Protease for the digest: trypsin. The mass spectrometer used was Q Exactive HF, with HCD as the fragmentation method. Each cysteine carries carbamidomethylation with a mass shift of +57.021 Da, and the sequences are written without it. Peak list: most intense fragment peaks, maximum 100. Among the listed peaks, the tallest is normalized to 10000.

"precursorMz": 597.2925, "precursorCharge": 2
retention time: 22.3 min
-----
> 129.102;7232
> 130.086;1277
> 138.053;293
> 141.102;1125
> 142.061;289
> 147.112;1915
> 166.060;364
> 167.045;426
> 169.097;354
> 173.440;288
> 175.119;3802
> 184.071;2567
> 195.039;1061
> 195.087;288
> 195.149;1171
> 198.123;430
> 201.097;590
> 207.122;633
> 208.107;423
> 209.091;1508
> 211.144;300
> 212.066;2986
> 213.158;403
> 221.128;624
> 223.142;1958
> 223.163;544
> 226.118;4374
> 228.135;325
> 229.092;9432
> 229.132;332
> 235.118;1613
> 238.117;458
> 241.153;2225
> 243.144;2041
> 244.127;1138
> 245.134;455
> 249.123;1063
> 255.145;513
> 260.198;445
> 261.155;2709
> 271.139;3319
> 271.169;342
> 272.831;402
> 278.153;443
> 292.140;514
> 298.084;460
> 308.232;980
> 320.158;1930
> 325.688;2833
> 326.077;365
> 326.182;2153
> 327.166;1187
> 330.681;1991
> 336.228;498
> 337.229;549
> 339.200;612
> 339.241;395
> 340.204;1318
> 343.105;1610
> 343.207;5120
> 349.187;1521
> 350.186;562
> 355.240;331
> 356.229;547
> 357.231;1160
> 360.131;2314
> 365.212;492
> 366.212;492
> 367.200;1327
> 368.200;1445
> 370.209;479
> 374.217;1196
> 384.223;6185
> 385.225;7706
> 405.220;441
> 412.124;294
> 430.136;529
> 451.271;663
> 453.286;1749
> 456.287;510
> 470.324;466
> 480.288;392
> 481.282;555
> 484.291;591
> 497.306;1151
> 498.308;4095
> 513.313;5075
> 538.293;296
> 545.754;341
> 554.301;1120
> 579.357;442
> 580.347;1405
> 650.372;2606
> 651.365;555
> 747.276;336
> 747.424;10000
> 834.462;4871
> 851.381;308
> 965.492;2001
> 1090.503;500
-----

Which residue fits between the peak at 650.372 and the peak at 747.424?
Gap 97.052: proline (P), residue mass 97.053.

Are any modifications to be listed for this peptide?
No, none to report.

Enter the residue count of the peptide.
Number of residues: 11.

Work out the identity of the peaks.
175.119 y1, 201.097 a2, 212.066 b2-NH3, 229.092 b2, 229.132 y2-NH3, 292.140 internal-PHG, 325.688 y6²⁺, 326.182 y3-NH3, 339.200 internal-GIPA, 343.105 b3-NH3, 343.207 y3, 360.131 b3, 374.217 y7²⁺, 430.136 b4-NH3, 456.287 y4, 513.313 y5, 650.372 y6, 747.424 y7, 834.462 y8, 851.381 b8, 965.492 y9

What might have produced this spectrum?
NNMSPHGIPAR (prob. 99%)